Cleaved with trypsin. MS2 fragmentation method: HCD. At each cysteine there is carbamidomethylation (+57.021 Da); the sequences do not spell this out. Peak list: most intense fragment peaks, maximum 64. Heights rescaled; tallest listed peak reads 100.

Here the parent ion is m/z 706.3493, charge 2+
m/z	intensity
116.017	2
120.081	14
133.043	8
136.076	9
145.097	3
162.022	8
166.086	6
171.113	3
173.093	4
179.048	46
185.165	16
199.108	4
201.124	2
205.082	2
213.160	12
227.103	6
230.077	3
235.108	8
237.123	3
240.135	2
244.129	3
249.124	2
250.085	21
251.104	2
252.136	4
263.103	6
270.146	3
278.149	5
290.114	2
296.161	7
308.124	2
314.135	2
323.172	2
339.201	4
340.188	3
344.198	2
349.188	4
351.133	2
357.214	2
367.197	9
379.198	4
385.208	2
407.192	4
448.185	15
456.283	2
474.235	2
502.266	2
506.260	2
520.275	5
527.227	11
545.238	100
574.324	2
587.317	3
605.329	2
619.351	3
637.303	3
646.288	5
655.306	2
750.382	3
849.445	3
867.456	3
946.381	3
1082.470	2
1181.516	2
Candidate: LVYSGVFTPPTAC - firm
Modifications: only the fixed ones
Molecular formula: C65H98N14O19S
Mass error: -0.9 ppm
Explained intensity: 77%
Cleavages seen: 9 of 12
Specificity: one end was not made by the enzyme
Stretches of unproven order: L1-V2, Y3-G5
Peak identities: 179.05 y1 | 250.09 y2 | 351.13 y3 | 448.19 y4 | 545.24 y5 | 646.29 y6 | 213.16 b2 | 520.28 b5 | 619.35 b6 | 867.46 b8 | 527.23 y5-18 | 502.27 b5-18 | 849.45 b8-18 | 185.17 a2 | 145.10 TA-28 internal | 171.11 TP-28 internal | 173.09 TA internal | 199.11 TP internal | 244.13 SGV internal | 249.12 FT internal | 251.10 YS internal | 252.14 PTA-18 internal | 270.15 PTA internal | 278.15 TPP-18 internal | 290.11 YSG-18 internal | 296.16 TPP internal | 308.12 YSG internal | 367.20 PPTA internal | 407.19 VYSG internal | 120.08 immonium F | 133.04 immonium C(cam) | 136.08 immonium Y